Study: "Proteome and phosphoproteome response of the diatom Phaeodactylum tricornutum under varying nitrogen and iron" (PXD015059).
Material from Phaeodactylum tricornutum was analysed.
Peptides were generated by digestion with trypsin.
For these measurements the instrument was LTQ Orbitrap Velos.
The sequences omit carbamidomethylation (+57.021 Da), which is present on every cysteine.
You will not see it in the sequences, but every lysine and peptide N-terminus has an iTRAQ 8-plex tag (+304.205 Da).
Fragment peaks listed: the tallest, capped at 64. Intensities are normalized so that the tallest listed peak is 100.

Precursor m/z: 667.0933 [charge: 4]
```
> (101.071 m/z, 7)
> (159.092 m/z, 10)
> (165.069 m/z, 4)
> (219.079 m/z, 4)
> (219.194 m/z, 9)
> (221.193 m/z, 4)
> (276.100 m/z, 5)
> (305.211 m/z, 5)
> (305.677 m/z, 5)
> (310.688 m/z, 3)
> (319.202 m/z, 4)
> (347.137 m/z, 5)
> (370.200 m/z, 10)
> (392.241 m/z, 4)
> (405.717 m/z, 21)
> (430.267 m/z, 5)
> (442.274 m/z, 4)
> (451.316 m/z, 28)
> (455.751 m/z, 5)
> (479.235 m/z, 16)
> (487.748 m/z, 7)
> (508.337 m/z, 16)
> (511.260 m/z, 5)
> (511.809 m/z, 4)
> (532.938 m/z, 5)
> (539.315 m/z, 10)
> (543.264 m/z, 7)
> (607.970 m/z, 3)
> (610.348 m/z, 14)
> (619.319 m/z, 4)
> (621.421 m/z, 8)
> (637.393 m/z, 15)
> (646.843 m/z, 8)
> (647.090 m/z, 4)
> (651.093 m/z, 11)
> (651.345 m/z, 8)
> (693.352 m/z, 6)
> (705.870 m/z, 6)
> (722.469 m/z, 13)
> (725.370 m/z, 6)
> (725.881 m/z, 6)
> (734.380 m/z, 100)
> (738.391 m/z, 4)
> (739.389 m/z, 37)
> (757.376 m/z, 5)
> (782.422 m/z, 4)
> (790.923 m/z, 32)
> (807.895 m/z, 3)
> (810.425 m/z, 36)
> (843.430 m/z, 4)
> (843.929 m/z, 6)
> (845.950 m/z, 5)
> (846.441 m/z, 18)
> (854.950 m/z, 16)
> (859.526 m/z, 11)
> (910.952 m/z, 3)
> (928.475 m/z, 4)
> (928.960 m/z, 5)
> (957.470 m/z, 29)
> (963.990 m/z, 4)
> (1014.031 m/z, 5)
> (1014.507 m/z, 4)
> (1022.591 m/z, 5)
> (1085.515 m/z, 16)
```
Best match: SFAEAM[Oxidation]QIGCEVYHTLGK (0.99)
Modified residues: oxidation on M6
Precursor error: -2.3 ppm
Bond coverage: 15 of 17
Protein's organism: Phaeodactylum tricornutum
Precursor neutral mass: 2664.344 Da
Order taken from the database: C10-V12
Identified fragments: immonium Q 101.071, int(AM[Oxidation]) 219.079, int(M[Oxidation]Q) 276.100, tag ion 305.211, int(AM[Oxidation]Q) 347.137, b1 392.241, y5 2+ 430.267, y1 451.316, y2 508.337, b2 539.315, b3 610.348, y13 3+ 619.319, y3 621.421, precursor-CH4SO 4+ 651.093, precursor-CH4SO 4+ iso1 651.345, y9 2+ 705.870, y4 722.469, y10-H2O 2+ 725.370, y10 2+ 734.380, b4 739.389, y11 2+ 790.923, b5 810.425, y12-H2O 2+ 845.950, y12-NH3 2+ 846.441, y12 2+ 854.950, y5 859.526, y13 2+ 928.475, b6 957.470, y14 2+ 963.990, y6 1022.591, b7 1085.515